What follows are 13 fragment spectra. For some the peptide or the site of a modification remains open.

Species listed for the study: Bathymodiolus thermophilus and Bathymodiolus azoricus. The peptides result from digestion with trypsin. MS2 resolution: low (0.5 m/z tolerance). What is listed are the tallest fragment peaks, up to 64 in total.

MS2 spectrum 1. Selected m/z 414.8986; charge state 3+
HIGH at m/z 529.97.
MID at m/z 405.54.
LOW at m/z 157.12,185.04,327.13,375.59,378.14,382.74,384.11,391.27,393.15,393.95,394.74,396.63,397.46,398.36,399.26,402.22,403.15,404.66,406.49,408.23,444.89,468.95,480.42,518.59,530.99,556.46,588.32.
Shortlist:
1. AIGINEDINKR (moderate, 70%)
Fragment ions: 529.97: y4; 185.04: b2; 405.54: b8-NH3 2+; 530.99: y4 13C

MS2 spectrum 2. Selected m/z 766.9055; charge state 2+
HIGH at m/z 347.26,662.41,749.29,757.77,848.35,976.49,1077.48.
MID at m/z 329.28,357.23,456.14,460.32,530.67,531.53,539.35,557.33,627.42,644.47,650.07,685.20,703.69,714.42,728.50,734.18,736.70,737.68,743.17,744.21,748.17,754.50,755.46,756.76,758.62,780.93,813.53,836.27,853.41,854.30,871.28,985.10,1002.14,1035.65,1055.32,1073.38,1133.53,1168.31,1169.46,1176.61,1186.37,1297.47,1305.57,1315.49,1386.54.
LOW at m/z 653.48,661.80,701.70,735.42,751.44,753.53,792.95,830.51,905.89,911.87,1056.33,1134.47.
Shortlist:
1. LNEVTQSVMALEAK (very high, 99%)
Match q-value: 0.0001
Fragment ions: 347.26: y3; 460.32: y4; 662.41: y6; 848.35: y8; 976.49: y9; 1077.48: y10; 1176.61: y11; 1305.57: y12; 653.48: y12 2+; 357.23: b3; 456.14: b4; 557.33: b5; 685.20: b6; 871.28: b8; 1073.38: b10; 1186.37: b11; 1315.49: b12; 1386.54: b13; 830.51: y8-H2O; 853.41: b8-H2O; 854.30: b8-NH3; 1055.32: b10-H2O; 1297.47: b12-H2O; 329.28: a3 or y3-H2O; 539.35: y10 2+ or b5-H2O; 757.77: p-H2O 2+

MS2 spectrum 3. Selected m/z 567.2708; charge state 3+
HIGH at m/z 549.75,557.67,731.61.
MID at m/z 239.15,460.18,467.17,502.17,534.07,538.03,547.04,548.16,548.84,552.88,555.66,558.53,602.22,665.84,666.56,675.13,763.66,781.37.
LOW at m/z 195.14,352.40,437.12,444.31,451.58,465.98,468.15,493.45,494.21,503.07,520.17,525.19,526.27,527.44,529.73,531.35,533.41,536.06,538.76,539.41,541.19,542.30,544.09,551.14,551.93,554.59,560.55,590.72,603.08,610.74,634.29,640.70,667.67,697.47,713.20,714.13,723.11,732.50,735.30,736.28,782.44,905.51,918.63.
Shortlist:
1. THLQQSSHFNVMDR (very high, 99%)
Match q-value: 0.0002
Fragment ions: 520.17: y4; 634.29: y5; 781.37: y6; 547.04: y9 2+; 610.74: y10 2+; 675.13: y11 2+; 731.61: y12 2+; 239.15: b2; 534.07: b9 2+; 763.66: b13 2+; 502.17: y4-H2O; 665.84: y11-H2O 2+; 460.18: b8 2+ or y7 2+

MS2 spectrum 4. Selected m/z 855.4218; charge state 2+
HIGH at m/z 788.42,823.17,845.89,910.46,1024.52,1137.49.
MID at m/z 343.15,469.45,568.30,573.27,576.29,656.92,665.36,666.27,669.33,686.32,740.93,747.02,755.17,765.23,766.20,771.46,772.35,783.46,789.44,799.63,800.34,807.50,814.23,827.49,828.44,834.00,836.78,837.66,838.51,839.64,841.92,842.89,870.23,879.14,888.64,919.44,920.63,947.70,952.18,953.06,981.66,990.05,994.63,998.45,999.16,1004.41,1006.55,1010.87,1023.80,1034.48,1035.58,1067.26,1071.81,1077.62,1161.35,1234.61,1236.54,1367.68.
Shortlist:
1. NDIMVLNPNTEFFR (very high, 99%)
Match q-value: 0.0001
Fragment ions: 910.46: y7; 1024.52: y8; 1137.49: y9; 1236.54: y10; 1367.68: y11; 740.93: y12 2+; 343.15: b3; 573.27: b5; 686.32: b6; 800.34: b7; 669.33: b6-NH3

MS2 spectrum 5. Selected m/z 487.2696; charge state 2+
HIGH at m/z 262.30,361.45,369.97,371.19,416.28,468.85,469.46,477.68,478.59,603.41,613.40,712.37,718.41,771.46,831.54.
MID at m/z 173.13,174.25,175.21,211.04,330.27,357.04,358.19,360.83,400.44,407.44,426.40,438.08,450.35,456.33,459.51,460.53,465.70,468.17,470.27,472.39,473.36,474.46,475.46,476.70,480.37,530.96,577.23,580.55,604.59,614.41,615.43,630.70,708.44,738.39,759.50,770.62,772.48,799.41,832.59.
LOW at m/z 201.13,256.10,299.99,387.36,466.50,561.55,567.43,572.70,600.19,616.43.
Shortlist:
1. AALDLEVSR (very high, 99%)
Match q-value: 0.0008
Fragment ions: 175.21: y1; 262.30: y2; 361.45: y3; 603.41: y5; 718.41: y6; 831.54: y7; 416.28: y7 2+; 256.10: b3; 613.40: b6; 712.37: b7; 799.41: b8; 456.33: a5; 478.59: p-H2O 2+; 604.59: y5 13C; 614.41: b6 13C; 832.59: y7 13C

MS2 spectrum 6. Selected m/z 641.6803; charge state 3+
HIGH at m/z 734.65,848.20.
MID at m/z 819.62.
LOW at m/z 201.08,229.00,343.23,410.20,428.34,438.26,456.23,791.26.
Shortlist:
1. DLGGIPDVVFVIDIGHEK (low, 60%)
Fragment ions: 734.65: y13 2+; 791.26: y14 2+; 819.62: y15 2+; 848.20: y16 2+; 229.00: b2; 343.23: b4; 456.23: b5; 438.26: b5-H2O; 201.08: a2; 428.34: a5

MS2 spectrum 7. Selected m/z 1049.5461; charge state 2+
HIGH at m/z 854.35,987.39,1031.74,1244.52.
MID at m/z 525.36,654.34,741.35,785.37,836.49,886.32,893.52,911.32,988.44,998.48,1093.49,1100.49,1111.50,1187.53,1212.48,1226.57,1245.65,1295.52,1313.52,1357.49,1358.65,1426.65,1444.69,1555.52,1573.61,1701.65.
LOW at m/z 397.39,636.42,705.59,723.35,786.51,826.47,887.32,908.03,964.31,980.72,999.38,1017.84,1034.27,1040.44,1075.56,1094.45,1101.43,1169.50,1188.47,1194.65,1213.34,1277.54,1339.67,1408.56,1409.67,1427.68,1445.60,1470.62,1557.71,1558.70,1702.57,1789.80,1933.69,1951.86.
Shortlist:
1. GLLAGESLLGSLTTMEQSYK (very high, 99%)
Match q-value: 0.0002
Fragment ions: 397.39: y3; 525.36: y4; 654.34: y5; 785.37: y6; 886.32: y7; 987.39: y8; 1100.49: y9; 1187.53: y10; 1244.52: y11; 1357.49: y12; 1470.62: y13; 1557.71: y14; 908.03: y17 2+; 741.35: b8; 854.35: b9; 911.32: b10; 998.48: b11; 1111.50: b12; 1212.48: b13; 1313.52: b14; 1444.69: b15; 1573.61: b16; 1701.65: b17; 1951.86: b19; 636.42: y5-H2O; 1169.50: y10-H2O; 1226.57: y11-H2O; 1339.67: y12-H2O; 723.35: b8-H2O; 836.49: b9-H2O; 893.52: b10-H2O; 1093.49: b12-H2O; 1194.65: b13-H2O; 1295.52: b14-H2O; 1426.65: b15-H2O; 1933.69: b19-H2O; 826.47: a9; 1040.44: p-H2O 2+; 786.51: y6 13C; 887.32: y7 13C; 988.44: y8 13C; 999.38: b11 13C; 1094.45: b12-H2O 13C; 1101.43: y9 13C; 1188.47: y10 13C; 1213.34: b13 13C; 1245.65: y11 13C; 1358.65: y12 13C; 1427.68: b15-H2O 13C; 1445.60: b15 13C; 1558.70: y14 13C; 1702.57: b17 13C

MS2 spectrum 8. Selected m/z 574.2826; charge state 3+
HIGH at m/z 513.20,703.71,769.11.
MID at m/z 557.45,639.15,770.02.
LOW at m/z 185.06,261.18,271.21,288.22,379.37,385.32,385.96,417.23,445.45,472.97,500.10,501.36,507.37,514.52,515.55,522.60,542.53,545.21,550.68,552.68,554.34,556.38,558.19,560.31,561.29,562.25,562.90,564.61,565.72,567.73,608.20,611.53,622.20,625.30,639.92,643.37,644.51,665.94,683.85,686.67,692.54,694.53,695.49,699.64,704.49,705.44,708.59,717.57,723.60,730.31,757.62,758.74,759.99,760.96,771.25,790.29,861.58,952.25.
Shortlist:
1. ALMEYDNDLRPDLR (very high, 99%)
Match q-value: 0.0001
Fragment ions: 557.45: y9 2+; 703.71: y11 2+; 769.11: y12 2+; 513.20: y12 3+; 550.68: y13 3+; 611.53: b10 2+; 717.57: b12 2+; 639.15: y10 2+ or y5-NH3

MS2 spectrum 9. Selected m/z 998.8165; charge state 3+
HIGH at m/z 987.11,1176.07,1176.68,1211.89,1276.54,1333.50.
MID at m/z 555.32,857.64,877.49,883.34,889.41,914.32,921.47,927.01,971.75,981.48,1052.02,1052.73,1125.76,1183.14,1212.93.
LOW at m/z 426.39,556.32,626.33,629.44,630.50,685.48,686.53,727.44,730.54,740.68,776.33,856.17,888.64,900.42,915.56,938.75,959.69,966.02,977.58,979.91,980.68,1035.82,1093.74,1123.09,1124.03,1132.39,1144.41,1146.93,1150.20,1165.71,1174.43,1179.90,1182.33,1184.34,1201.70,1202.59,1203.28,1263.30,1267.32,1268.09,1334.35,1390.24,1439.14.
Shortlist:
1. ESINEATM[+15.9949]LYLYAYDMLGSKPENLGR (very high, 99%)
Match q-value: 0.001
Fragment ions: 685.48: y6; 900.42: y8; 1201.70: y11; 857.64: y15 2+; 914.32: y16 2+; 1052.02: y18 2+; 1125.76: y19 2+; 1176.07: y20 2+; 1211.89: y21 2+; 1276.54: y22 2+; 1333.50: y23 2+; 889.41: y23 3+; 927.01: y24 3+; 555.32: b5-H2O; 626.33: b6-H2O; 883.34: y8-NH3 or y23-H2O 3+; 686.53: y6 13C

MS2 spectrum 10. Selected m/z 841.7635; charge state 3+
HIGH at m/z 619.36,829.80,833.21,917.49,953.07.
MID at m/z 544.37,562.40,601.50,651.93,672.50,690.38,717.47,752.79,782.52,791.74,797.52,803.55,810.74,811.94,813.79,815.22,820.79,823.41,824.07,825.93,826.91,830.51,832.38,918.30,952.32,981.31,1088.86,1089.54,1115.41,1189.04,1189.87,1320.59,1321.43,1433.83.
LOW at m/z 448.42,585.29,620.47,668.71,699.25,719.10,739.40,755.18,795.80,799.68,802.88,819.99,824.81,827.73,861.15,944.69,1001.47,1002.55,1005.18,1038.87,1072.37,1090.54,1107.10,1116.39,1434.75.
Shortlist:
1. [-17.0265]-QAQTQAGTHTVTIIATDIAGNTAEK (very high, 99%)
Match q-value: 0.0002
Fragment ions: 448.42: y4; 562.40: y5; 619.36: y6; 690.38: y7; 1107.10: y22 2+; 1320.59: b13; 1433.83: b14; 717.47: b14 2+; 752.79: b15 2+; 861.15: b17 2+; 917.49: b18 2+; 953.07: b19 2+; 1038.87: b21 2+; 1189.04: b24 2+; 544.37: y5-H2O; 1001.47: y10-H2O; 651.93: b13-H2O 2+; 803.55: y8 or b16 2+; 1089.54: b11-NH3 or b22 2+; 620.47: y6 13C; 1321.43: b13 13C; 1434.75: b14 13C

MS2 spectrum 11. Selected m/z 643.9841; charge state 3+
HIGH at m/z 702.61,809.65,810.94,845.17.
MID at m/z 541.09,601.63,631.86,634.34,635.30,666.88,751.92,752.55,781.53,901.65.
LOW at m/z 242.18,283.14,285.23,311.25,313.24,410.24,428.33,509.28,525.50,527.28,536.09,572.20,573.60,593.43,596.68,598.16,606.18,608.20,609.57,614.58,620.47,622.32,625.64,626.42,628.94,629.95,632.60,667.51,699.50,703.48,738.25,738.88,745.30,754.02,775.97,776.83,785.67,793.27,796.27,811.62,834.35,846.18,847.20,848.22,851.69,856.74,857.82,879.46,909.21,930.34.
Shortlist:
1. AGLADVADLYLEGSDQHR (very high, 99%)
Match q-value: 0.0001
Fragment ions: 666.88: y11 2+; 702.61: y12 2+; 751.92: y13 2+; 809.65: y14 2+; 845.17: y15 2+; 901.65: y16 2+; 601.63: y16 3+; 242.18: b3; 313.24: b4; 428.33: b5; 527.28: b6; 410.24: b5-H2O

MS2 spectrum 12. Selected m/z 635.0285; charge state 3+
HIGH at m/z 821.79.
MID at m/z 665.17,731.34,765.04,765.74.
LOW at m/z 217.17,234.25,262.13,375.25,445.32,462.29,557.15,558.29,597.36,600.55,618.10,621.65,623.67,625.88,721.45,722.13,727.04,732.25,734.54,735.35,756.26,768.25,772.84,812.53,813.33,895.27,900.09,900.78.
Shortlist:
1. NFLSLSEVQVLGPFKPK (high, 90%)
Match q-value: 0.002
Fragment ions: 621.65: y11 2+; 665.17: y12 2+; 721.45: y13 2+; 765.04: y14 2+; 821.79: y15 2+; 597.36: y16 3+; 262.13: b2; 375.25: b3; 234.25: a2

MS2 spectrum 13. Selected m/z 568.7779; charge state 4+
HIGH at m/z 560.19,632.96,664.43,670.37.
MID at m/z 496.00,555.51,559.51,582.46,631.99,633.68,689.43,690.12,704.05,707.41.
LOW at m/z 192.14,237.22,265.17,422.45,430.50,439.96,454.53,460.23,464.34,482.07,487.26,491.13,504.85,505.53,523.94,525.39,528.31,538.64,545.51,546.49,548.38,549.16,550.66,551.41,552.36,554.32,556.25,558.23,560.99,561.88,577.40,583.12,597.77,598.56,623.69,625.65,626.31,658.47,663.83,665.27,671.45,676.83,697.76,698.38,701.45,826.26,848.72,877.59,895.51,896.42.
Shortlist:
1. YTDNKDGTITDKQTNLMWK (very high, 99%)
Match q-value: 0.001
Fragment ions: 464.34: y3; 577.40: y4; 582.46: y9 2+; 632.96: y10 2+; 689.43: y11 2+; 631.99: y16 3+; 670.37: y17 3+; 704.05: y18 3+; 265.17: b2; 895.51: b8; 504.85: b9 2+; 555.51: b10 2+; 496.00: b9-H2O 2+; 896.42: b8 13C